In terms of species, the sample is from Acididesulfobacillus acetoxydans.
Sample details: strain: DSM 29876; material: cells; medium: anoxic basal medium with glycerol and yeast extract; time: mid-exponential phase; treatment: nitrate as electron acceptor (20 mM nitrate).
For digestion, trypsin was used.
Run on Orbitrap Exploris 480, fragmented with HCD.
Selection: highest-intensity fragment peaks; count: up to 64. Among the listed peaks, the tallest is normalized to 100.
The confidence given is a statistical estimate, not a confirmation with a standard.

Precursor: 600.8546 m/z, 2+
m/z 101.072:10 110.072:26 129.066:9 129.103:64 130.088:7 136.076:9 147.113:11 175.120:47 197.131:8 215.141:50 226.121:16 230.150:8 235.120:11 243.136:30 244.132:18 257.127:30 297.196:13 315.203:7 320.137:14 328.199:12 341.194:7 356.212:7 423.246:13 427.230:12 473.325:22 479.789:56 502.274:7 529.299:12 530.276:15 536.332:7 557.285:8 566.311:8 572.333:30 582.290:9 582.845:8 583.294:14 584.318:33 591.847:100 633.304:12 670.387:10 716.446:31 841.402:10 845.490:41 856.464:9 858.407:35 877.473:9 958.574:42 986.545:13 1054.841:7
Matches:
1) EILEDKGKLR [99%]
Chemical formula: C52H93N15O17
Monoisotopic mass: 1199.6874 Da
Error: +6.0 ppm
Matched intensity: 47%
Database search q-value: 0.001
Peak assignments:
m/z 101.072:10 [unassigned] 110.072:26 [unassigned] 129.066:9 [unassigned] 129.103:64 [unassigned] 130.088:7 [unassigned] 136.076:9 [unassigned] 147.113:11 [unassigned] 175.120:47 [y1] 197.131:8 [unassigned] 215.141:50 [a2] 226.121:16 [unassigned] 230.150:8 [unassigned] 235.120:11 [unassigned] 243.136:30 [b2] 244.132:18 [internal DK] 257.127:30 [unassigned] 297.196:13 [unassigned] 315.203:7 [unassigned] 320.137:14 [unassigned] 328.199:12 [unassigned] 341.194:7 [unassigned] 356.212:7 [unassigned] 423.246:13 [y7²⁺] 427.230:12 [unassigned] 473.325:22 [y4] 479.789:56 [y8²⁺] 502.274:7 [unassigned] 529.299:12 [unassigned] 530.276:15 [unassigned] 536.332:7 [y9²⁺] 557.285:8 [unassigned] 566.311:8 [unassigned] 572.333:30 [unassigned] 582.290:9 [b5-H2O] 582.845:8 [unassigned] 583.294:14 [unassigned] 584.318:33 [unassigned] 591.847:100 [p-H2O²⁺] 633.304:12 [unassigned] 670.387:10 [unassigned] 716.446:31 [y6] 841.402:10 [unassigned] 845.490:41 [y7] 856.464:9 [unassigned] 858.407:35 [unassigned] 877.473:9 [unassigned] 958.574:42 [y8] 986.545:13 [unassigned] 1054.841:7 [unassigned]